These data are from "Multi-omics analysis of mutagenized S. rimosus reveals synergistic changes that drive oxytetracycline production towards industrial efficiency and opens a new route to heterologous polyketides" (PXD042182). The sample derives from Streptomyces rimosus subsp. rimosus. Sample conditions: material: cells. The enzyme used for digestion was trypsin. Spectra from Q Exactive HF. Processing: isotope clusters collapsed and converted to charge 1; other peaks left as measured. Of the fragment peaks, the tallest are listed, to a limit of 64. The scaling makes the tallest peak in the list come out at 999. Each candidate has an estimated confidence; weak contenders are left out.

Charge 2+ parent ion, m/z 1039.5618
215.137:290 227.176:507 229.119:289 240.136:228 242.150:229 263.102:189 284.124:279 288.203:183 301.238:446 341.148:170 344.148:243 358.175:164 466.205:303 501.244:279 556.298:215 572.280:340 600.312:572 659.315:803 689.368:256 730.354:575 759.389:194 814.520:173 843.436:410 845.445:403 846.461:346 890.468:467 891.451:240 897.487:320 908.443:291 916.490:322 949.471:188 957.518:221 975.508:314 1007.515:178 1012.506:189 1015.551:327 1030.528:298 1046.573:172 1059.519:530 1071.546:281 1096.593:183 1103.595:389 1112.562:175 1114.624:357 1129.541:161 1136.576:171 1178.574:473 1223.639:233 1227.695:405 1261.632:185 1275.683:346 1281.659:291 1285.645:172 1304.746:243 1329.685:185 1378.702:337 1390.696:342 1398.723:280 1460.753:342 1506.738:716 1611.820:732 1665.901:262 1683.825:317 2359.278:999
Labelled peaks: {"y10": 1103.60, "y12": 1275.68, "b9": 975.51, "parent-H2O++": 1030.53, "y8": 891.45, "b9-H2O": 957.52, "y2": 288.20}
Sequence: NSFELLVATVLSAQTTDLR 60%
Measured neutral mass: 2077.109 Da